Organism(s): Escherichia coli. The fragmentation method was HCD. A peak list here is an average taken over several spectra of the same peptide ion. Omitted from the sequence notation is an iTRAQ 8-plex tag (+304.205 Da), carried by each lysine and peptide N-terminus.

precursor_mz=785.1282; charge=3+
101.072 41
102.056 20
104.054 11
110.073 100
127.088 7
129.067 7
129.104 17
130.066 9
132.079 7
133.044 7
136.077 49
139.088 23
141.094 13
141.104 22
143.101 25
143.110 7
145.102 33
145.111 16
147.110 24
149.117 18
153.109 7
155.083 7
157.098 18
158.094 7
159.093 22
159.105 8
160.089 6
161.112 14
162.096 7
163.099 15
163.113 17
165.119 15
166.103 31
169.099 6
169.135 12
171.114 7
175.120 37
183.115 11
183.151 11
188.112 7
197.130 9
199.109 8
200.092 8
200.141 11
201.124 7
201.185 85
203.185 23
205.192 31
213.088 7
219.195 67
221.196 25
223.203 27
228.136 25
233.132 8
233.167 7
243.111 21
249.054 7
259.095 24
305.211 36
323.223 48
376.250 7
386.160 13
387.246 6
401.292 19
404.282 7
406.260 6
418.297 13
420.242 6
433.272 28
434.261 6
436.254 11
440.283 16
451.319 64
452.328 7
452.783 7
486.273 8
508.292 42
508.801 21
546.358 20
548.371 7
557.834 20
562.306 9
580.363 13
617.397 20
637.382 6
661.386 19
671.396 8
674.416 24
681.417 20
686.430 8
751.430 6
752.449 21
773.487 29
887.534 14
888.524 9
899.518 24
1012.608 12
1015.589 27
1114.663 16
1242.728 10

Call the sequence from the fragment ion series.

The precursor appears at m/z 785.1282 with charge 3+; its neutral mass is 2352.363 Da.

y ladder (C-terminus first), start = water + proton (19.018):
y1 451.319: +432.301 = K(+304.21)
y2 580.363: +129.044 = E
y3 681.417: +101.054 = T
y4 752.449: +71.032 = A
y5 899.518: +147.069 = F
y6 1012.608: +113.090 = L/I
Between the last y ion and the whole peptide (MH+): 1340.76 = an unresolved gap

We read the b series from the N-terminus, starting from a proton (1.007):
b1 433.272: +432.265 = Q with the terminal +304.21
b2 546.358: +113.086 = L/I
b3 617.397: +71.039 = A
b4 674.416: +57.019 = G
b5 773.487: +99.071 = V
b6 887.534: +114.047 = N
b7 1015.589: +128.055 = Q
b8 1114.663: +99.074 = V
b9 1242.728: +128.065 = Q

Given the precursor mass, the b ion at 1242.728 and the y ion at 1012.608 break bonds that are 99.04 apart: V

Matched peptide: QLAGVNQVQVLFATEK. Calculated mass: 2352.363 Da. The mass differences alone cannot distinguish L from I.

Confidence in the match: confident
Peak annotations: 101.072 [Imm-Q], 102.056 [Imm-E], 305.211 [intact tag], 433.272 [b1], 451.319 [y1], 452.328 [y1 13C], 546.358 [b2], 580.363 [y2], 617.397 [b3], 661.386 [y9-NH3++], 674.416 [b4], 681.417 [y3], 752.449 [y4], 773.487 [b5], 887.534 [b6], 888.524 [b6 13C], 899.518 [y5], 1012.608 [y6], 1015.589 [b7], 1114.663 [b8], 1242.728 [b9]